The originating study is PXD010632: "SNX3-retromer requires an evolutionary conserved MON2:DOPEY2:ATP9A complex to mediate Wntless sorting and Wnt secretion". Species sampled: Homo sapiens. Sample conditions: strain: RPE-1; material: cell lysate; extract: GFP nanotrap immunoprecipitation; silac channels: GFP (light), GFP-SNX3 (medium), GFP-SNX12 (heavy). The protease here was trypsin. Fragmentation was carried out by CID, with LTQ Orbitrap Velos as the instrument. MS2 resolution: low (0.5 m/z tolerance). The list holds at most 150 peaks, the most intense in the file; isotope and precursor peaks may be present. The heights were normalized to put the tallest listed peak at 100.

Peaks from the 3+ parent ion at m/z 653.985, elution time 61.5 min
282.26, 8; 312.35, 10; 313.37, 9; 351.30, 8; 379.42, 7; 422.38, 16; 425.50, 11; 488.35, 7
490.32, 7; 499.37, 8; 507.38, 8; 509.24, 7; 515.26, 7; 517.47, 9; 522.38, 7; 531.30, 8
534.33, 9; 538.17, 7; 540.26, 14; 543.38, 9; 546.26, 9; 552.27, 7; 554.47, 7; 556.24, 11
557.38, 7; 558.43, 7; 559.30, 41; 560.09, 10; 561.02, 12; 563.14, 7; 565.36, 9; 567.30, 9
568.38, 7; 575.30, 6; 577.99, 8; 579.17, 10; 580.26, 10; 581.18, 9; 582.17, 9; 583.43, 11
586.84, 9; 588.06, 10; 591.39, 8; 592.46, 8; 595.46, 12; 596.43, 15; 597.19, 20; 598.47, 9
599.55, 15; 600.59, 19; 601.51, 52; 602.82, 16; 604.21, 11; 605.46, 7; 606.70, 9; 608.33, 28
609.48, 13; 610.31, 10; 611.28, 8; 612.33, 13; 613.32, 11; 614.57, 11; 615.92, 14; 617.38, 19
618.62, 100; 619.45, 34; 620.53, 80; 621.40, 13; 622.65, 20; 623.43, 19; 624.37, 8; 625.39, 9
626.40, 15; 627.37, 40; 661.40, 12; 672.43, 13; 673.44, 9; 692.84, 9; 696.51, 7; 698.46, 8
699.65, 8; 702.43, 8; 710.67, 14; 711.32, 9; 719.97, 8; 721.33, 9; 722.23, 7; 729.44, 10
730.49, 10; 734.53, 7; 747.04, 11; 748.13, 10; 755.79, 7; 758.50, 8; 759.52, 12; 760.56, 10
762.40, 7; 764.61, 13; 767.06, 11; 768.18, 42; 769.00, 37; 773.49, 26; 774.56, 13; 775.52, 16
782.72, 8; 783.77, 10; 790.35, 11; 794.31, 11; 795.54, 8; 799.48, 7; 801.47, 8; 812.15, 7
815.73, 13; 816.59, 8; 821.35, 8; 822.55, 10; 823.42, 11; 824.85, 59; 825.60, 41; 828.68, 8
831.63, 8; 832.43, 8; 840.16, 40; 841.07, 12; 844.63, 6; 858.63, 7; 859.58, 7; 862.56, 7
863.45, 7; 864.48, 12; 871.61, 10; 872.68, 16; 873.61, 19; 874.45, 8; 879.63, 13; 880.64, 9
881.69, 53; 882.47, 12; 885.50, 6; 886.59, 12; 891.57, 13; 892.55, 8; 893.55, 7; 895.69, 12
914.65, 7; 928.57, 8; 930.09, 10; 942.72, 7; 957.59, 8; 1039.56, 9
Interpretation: TPLLDEEEEENPDK[Label:13C(6)15N(2)]ASK[Label:13C(6)15N(2)] [very strong]
Modified residues: a heavy SILAC label on K14 and a heavy SILAC label on K17
Intensity explained: 15%
Organism: Homo sapiens
Peaks accounted for:
- y6, 661.40
- y7, 775.52
- y9(2+), 517.47
- y13(2+), 768.18
- y15(2+), 881.69
- y16(2+), 930.09
- y16(3+), 620.53
- b5, 540.26
- y14(2+) or b14(2+), 824.85